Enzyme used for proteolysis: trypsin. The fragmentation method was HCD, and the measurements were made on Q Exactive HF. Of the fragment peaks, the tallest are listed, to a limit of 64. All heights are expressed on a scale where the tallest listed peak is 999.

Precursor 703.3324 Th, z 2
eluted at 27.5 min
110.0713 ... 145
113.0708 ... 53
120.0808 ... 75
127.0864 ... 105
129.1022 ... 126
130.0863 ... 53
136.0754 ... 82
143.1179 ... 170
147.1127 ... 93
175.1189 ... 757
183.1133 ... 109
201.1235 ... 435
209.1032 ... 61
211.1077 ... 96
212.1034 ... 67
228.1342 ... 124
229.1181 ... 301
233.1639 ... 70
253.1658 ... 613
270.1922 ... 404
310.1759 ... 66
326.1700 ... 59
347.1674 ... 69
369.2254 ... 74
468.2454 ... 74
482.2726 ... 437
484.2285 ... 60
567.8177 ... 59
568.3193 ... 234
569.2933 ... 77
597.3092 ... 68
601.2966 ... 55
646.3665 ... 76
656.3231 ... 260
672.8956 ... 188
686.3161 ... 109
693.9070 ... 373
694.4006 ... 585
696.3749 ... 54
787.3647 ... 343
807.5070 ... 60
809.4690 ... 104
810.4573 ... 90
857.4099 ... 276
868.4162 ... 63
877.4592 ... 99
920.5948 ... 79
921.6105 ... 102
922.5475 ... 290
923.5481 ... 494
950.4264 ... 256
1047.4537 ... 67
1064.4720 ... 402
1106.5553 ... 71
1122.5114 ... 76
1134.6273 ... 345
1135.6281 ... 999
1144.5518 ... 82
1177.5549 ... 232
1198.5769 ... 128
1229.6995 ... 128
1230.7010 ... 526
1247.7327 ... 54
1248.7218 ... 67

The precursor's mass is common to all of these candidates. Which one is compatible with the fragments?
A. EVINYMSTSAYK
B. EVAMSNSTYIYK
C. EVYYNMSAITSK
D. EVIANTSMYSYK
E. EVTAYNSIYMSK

Selected: A, EVINYMSTSAYK.

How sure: 0.90
Marked peaks:
ion	m/z
y1-H2O	129.1022
y1-NH3	130.0863
immonium Y	136.0754
y1	147.1127
a2	201.1235
b2-H2O	211.1077
b2	229.1181
y2	310.1759
y4	468.2454
y5	569.2933
b5-H2O	601.2966
y6	656.3231
y7	787.3647
y8	950.4264
y9-NH3	1047.4537
y9	1064.4720
y10	1177.5549